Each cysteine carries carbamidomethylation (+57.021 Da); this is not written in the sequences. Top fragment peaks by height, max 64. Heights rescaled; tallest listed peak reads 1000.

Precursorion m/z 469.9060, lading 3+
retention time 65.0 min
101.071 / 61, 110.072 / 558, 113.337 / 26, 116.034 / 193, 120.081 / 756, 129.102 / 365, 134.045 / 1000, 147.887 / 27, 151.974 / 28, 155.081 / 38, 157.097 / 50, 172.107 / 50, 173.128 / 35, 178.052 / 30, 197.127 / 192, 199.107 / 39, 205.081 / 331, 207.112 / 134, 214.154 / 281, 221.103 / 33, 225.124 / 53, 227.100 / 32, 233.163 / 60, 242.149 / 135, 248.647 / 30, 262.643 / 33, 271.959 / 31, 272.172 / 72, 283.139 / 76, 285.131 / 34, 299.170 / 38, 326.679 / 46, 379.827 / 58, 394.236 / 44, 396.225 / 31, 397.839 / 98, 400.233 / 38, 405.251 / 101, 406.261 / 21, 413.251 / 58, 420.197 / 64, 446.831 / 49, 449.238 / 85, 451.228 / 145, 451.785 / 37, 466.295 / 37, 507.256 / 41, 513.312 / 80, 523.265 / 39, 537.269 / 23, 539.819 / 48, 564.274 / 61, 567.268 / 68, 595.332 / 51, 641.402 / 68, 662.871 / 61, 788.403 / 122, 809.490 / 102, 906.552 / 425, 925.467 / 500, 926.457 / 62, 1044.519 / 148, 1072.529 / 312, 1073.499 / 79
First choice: QLGPQGPQHFIAD, probable, 90%
Modifications: none; Molecular formula: C63H94N18O19; Monoisotopic mass: 1406.6943 Da; Precursor error: +1.4 ppm; Share of listed intensity explained: 60%; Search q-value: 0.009; Measured neutral mass: 1406.696 Da
What each peak is: a1 (101.071) | immonium H (110.072) | y1-18 (116.034) | immonium F (120.081) | y1 (134.045) | int. GP (155.081) | y2 (205.081) | a2 (214.154) | b2-17 (225.124) | b2 (242.149) | int. GPQ (283.139) | int. HF (285.131) | b3 (299.170) | b4 (396.225) | int. GPQH (420.197) | b5-17 (507.256) | b10-17^2 (537.269) | b6-17 (564.274) | b8-18 (788.403) | b9-18 (925.467) | b9-17 (926.457) | b10-18 (1072.529) | b10-17 (1073.499)

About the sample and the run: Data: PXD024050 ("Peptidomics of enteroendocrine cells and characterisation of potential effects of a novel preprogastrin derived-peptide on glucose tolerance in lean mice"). Material from Mus musculus was analysed. No digest: the peptides were measured without adding a protease. Data were collected on Q Exactive.